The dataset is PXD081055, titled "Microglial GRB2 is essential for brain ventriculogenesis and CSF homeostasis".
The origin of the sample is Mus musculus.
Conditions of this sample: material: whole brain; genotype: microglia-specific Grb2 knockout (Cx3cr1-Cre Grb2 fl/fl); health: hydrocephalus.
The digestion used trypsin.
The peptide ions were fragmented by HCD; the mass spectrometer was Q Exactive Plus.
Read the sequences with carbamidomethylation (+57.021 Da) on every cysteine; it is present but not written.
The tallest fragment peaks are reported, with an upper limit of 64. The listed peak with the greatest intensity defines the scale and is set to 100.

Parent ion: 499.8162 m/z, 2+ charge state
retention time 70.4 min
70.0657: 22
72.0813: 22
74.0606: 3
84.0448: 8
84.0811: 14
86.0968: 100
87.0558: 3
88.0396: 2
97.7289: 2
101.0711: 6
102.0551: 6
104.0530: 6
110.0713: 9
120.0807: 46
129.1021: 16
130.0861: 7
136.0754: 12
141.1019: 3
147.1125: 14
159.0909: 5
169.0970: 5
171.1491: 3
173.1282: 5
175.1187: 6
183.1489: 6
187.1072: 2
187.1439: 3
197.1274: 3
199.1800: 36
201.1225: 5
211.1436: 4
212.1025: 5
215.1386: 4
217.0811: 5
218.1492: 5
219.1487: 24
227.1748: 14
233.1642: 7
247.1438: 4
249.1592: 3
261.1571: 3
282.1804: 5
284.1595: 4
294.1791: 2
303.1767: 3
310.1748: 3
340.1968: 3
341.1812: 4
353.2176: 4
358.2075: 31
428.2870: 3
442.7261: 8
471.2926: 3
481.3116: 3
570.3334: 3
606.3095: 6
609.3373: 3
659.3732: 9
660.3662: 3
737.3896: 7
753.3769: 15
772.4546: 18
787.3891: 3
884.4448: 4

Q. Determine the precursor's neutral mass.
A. The neutral mass is 997.618 Da, from (m/z − 1.00728) × 2.

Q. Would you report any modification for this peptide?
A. No reportable modification.

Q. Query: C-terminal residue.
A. Residue: lysine (K).

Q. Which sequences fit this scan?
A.
1. IILSTLPNK (prob. 0.99)

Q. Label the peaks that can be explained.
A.
mz,ion
70.07,imm. P
74.06,imm. T
84.08,imm. K-NH3
86.10,imm. L/I
87.06,imm. N
129.10,y1-H2O
130.09,y1-NH3
147.11,y1
173.13,int(LS-CO)
183.15,int(LP-CO)
187.14,int(TL-CO)
197.13,int(TL-H2O)
199.18,a2
201.12,int(LS)
211.14,int(LP)
212.10,int(PN)
215.14,int(TL)
227.17,b2
261.16,y2
340.20,y3-H2O
341.18,y3-NH3
358.21,y3
471.29,y4
659.37,y6
772.45,y7

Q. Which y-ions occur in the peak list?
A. y1, y2, y3, y4, y6 and y7.

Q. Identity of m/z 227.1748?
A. The annotation at m/z 227.1748 is b2, which stands for the first 2 residues (II), charge 1+.

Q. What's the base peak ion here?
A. m/z 86.0968 corresponds to imm. L/I, i.e. the immonium ion of leucine or isoleucine.

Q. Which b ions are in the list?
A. b2.